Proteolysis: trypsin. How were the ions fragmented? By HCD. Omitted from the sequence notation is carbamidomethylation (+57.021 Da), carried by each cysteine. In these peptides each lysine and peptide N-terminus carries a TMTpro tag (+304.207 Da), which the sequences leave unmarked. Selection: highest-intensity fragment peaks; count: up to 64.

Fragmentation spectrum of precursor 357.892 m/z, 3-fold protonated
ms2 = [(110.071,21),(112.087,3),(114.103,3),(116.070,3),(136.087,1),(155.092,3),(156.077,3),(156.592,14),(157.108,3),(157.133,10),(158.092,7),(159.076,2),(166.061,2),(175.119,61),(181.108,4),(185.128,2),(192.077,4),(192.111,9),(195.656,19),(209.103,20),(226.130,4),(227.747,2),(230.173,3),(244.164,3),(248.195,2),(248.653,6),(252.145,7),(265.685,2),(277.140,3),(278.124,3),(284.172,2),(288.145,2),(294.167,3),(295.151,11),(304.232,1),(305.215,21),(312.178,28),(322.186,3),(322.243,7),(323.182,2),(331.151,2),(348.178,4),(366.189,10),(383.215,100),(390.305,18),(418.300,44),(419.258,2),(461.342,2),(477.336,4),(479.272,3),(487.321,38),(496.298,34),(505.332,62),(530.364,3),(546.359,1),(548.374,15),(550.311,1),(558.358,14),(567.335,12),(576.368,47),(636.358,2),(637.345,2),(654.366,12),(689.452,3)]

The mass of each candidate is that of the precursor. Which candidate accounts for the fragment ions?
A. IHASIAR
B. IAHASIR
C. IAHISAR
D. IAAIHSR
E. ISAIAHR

ISAIAHR, labeled E.

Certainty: 0.99
Ions assigned: 175.119 y1; 312.178 y2; 156.592 y2^2; 383.215 y3; 192.111 y3^2; 496.298 y4; 248.653 y4^2; 567.335 y5; 284.172 y5^2; 654.366 y6; 418.300 b1; 505.332 b2; 576.368 b3; 689.452 b4; 157.108 y1-H2O; 158.092 y1-NH3; 294.167 y2-H2O; 295.151 y2-NH3; 366.189 y3-NH3; 479.272 y4-NH3; 550.311 y5-NH3; 636.358 y6-H2O; 637.345 y6-NH3; 487.321 b2-H2O; 558.358 b3-H2O; 390.305 a1; 477.336 a2; 548.374 a3; 157.133 internal-AI-CO; 159.076 internal-SA; 181.108 internal-AH-CO; 185.128 internal-AI; 209.103 internal-AH; 322.186 internal-IAH; 110.071 immonium H; 112.087 immonium R-NH3; 305.215 whole tag